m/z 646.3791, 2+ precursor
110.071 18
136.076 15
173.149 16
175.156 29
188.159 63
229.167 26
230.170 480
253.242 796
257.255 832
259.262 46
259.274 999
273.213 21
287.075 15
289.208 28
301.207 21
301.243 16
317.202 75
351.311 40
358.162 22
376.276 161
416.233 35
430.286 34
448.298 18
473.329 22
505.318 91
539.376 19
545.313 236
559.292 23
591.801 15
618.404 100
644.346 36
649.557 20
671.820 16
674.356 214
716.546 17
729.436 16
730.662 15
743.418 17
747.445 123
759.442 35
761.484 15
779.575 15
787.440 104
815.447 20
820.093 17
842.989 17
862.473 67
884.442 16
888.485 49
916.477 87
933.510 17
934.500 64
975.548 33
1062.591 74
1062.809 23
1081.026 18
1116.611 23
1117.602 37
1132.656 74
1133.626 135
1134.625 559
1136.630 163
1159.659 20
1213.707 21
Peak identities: y1 +K(tmt) = 376.276, y2 +E = 505.318, y3 +L = 618.404, y4 +E = 747.445, y5 +D = 862.473, y6 +I = 975.548, b1 +(tmt)-S = 317.202, b2 +I = 430.286, b3 +D = 545.313, b4 +E = 674.356, b5 +L = 787.440, b6 +E = 916.477, y4-H2O = 729.436, a1 = 289.208, a5 = 759.442, a6 = 888.485, internal-IDE = 358.162, intact tag = 230.170
Rank 1: (tmt)-SIDELEK(tmt) 65% / (tmt)-SLDELEK(tmt) 30%
Mass alone cannot separate the I and L versions.
Precursor neutral mass: 1290.744 Da

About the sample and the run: Origin (species): Mytilus galloprovincialis. Conditions of this sample: run type: fraction series; material: gills; mixed conditions: control, solvent control (acetone) and TDCPP 10 µg/L at 7 and 28 days; extract: high pH reversed-phase peptide fraction; fraction: fraction 3. The digesting enzyme was trypsin. The spectra were recorded on LTQ Orbitrap Elite.